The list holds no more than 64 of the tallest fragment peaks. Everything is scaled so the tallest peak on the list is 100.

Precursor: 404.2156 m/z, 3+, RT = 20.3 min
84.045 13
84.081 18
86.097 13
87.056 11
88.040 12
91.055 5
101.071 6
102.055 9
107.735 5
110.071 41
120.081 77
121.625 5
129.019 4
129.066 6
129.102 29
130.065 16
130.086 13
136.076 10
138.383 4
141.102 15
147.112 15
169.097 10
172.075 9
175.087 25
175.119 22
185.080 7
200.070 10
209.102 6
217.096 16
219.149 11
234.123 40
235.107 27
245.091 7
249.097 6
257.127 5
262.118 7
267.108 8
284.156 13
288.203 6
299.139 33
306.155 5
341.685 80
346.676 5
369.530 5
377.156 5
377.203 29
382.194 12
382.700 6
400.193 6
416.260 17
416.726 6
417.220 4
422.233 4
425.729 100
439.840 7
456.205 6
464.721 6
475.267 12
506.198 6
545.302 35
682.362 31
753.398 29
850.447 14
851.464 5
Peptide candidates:
  NFVPAHEQIR: confident
Modifications: none
Theoretical neutral mass: 1209.6255 Da
Bonds covered: 8 of 9
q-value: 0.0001
Order taken from the database: N1-F2
Peak labels:
ion	m/z
Imm-E-18	84.045
Imm-L/I	86.097
a1	87.056
Imm-Q	101.071
Imm-E	102.055
Imm-H	110.071
Imm-F	120.081
PA-28 internal	141.102
PA internal	169.097
y1	175.119
AH internal	209.102
a2	234.123
b2-17	245.091
HE-18 internal	249.097
b2	262.118
HE internal	267.108
y7(3+)	284.156
y2	288.203
PAH internal	306.155
y5(2+)	341.685
y6(2+)	377.203
y3	416.260
y7-18(2+)	416.726
y7-17(2+)	417.220
y7(2+)	425.729
y8(2+)	475.267
y4	545.302
y5	682.362
y6	753.398
y7	850.447

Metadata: This sample is of Aspergillus brasiliensis CBS 101740 origin. Sample conditions: strain: CBS 101740; material: conidia; treatment: pulsed light; dose: 1.24 J/cm2. Proteolytic enzyme: trypsin. The data come from Q Exactive HF.